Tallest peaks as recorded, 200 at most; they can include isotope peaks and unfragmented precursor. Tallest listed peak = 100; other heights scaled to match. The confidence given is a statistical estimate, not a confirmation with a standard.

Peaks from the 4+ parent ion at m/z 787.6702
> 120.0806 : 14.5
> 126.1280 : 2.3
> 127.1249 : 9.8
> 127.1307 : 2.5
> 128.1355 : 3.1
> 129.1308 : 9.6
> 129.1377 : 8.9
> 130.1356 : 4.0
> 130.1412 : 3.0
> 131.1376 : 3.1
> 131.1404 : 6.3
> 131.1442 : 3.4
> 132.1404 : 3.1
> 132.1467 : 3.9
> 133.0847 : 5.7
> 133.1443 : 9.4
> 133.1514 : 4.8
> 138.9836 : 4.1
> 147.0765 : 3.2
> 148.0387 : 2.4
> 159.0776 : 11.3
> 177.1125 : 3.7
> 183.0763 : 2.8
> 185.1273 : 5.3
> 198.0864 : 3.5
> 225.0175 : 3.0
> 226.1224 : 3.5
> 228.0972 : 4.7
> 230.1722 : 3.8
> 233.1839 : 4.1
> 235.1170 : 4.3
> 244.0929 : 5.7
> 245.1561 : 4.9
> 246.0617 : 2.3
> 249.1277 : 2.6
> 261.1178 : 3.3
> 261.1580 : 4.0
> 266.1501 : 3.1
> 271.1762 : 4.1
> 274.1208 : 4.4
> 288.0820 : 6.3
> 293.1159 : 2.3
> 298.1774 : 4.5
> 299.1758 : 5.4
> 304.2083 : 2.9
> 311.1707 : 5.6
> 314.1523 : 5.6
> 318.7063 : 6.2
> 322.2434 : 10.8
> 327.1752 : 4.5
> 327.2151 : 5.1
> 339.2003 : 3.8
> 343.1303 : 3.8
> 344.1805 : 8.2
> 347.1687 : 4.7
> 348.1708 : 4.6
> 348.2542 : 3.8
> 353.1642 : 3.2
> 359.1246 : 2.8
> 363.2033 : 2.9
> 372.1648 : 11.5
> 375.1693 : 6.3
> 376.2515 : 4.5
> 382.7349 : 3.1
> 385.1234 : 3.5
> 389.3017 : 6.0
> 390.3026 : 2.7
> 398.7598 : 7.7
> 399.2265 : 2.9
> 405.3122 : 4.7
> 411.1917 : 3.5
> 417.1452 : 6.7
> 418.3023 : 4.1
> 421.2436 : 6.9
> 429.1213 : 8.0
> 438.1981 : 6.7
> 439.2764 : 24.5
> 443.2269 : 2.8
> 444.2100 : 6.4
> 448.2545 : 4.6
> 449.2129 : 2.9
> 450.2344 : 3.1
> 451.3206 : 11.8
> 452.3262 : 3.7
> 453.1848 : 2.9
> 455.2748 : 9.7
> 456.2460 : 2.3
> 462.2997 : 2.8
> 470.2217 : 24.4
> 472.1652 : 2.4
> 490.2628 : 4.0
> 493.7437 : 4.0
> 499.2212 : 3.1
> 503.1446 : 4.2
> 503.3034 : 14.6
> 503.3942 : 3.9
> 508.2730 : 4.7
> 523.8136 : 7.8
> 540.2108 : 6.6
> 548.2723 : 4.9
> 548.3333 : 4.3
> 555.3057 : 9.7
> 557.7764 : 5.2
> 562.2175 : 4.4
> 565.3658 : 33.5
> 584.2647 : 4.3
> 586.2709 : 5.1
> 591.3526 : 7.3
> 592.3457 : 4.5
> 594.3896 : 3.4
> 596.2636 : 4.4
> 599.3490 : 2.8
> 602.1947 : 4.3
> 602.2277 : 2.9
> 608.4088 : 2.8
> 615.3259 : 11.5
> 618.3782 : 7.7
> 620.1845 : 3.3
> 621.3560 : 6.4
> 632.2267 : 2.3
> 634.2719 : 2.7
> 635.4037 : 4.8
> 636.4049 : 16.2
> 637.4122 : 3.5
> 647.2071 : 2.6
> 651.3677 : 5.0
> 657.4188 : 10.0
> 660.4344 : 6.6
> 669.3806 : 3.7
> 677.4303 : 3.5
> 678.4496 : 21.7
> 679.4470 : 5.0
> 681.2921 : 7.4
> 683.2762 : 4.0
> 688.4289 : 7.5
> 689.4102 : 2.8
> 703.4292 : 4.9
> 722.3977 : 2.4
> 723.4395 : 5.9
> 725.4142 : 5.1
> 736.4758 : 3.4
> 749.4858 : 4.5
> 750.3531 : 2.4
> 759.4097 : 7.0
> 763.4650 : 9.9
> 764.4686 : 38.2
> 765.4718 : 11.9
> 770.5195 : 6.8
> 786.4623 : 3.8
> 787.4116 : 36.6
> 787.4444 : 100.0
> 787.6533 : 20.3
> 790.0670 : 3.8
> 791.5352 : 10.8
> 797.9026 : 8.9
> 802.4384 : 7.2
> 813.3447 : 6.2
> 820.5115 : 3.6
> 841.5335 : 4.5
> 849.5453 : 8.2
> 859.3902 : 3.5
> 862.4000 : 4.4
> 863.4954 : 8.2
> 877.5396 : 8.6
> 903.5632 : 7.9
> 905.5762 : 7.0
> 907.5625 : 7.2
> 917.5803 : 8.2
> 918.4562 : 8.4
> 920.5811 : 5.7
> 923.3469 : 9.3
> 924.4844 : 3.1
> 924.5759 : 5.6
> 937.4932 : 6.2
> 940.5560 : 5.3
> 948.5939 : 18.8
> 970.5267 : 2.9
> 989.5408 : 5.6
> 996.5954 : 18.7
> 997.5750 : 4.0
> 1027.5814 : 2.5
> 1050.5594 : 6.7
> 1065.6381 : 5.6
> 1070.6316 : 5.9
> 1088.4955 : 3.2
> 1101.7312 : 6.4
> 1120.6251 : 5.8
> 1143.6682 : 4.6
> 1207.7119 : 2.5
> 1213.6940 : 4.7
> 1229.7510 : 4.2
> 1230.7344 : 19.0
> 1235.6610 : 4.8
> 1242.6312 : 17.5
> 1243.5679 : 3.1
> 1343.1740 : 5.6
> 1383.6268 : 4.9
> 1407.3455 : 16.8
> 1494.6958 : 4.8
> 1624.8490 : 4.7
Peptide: [TMTpro]-LFAQLAGDDMEVSATELM[Oxidation]NILNK[TMTpro]
Assignment confidence: 0.75
Alternative assignments: [TMTpro]-LFAQLAGDDM[Oxidation]EVSATELMNILNK[TMTpro] (confidence 0.20)
The doubt is over which residue is modified.
Protein: Calpain small subunit 1 (CAPNS1, P04632) | Position in protein: 104-126 | Species: Homo sapiens | Observed mass: 3146.652 Da
Annotated peaks (top candidate): y1 451.3206, y3 678.4496, y4 791.5352, y5 905.5762, b1 418.3023, b2 565.3658, b3 636.4049, b4 764.4686, b5 877.5396, b6 948.5939, b8 1120.6251, b9 1235.6610, y2-NH3 548.3333, y3-H2O 660.4344, y8-CH4SO 1230.7344, y10-NH3++ 725.4142, a3 608.4088, int. AGD 244.0929, int. GDD 288.0820, int. TEL 344.1805, int. LM[Oxidation]N 375.1693, Imm-F 120.0806, reporter ion 126.1280, reporter ion 127.1249, reporter ion 127.1307, reporter ion 128.1355, reporter ion 129.1308, reporter ion 129.1377, reporter ion 130.1356, reporter ion 130.1412, reporter ion 131.1376, reporter ion 131.1404, reporter ion 131.1442, reporter ion 132.1404, reporter ion 132.1467, reporter ion 133.1443, reporter ion 133.1514, y1 M+1 452.3262, b3 M+1 637.4122, y3 M+1 679.4470, b4 M+1 765.4718

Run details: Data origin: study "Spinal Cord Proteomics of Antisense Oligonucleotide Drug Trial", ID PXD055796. The sample comes from Homo sapiens. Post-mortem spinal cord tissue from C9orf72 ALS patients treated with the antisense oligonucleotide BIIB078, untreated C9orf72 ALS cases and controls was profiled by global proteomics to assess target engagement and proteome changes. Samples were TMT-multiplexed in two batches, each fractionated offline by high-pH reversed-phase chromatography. Sample details: run type: fraction series; material: spinal cord tissue; extract: high-pH reversed-phase peptide fraction; fraction: 06. The protein sample was treated with trypsin for digestion. Setup: Orbitrap Astral, HCD.